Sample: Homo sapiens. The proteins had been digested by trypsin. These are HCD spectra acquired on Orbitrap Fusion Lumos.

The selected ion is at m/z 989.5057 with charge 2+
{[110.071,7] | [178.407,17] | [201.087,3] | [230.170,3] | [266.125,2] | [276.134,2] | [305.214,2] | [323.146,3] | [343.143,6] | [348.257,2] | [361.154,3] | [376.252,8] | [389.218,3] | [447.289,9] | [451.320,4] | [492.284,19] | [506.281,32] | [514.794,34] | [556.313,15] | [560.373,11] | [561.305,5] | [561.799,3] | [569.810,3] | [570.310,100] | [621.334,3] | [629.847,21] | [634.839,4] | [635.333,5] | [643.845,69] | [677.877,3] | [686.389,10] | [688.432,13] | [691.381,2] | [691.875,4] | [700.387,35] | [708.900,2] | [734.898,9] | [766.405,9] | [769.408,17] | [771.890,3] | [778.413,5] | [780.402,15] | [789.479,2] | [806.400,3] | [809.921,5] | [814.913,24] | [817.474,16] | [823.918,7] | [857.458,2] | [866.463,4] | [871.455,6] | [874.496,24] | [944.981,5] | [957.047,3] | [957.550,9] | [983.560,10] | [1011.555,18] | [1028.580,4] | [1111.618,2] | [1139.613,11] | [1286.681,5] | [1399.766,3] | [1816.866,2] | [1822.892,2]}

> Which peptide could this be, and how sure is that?
(+304.21)-AALQEGHQFLC(+57.02)SIEA (prob. 0.99)

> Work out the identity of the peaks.
b8++: 570.310
b9++: 643.845
b10++: 700.387
b7++: 506.281
b12-H2O++: 814.913
b6: 874.496
b7: 1011.555
b5: 817.474
b11++: 780.402
b4: 688.432
b8: 1139.613
b3: 560.373
a7: 983.560
b2: 447.289
b1: 376.252
b12++: 823.918
immonium H: 110.071
b13-H2O++: 871.455
int(LC(+57.02)S-H2O): 343.143
b8-H2O++: 561.305
b9: 1286.681
b9-NH3++: 635.333
b14++: 944.981
b9-H2O++: 634.839
b10-NH3++: 691.875
int(LC(+57.02)S): 361.154
b10: 1399.766
b11-NH3++: 771.890
int(QFL): 389.218
int(GHQ): 323.146
b8-NH3++: 561.799
y2-H2O: 201.087
int(QF): 276.134
int(HQ): 266.125
b10-H2O++: 691.381
tag ion: 305.214
a5: 789.479
a1: 348.257
a8: 1111.618

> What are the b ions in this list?
b1, b2, b3, b4, b5, b6, b7, b8, b9, b10, b11, b12 and b14.

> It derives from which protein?
Bis(5'-nucleosyl)-tetraphosphatase [asymmetrical] (NUDT2, P50583), residues 133 to 147.

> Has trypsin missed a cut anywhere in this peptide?
None.

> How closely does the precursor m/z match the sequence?
Calc. m/z 989.5048, error +0.9 ppm.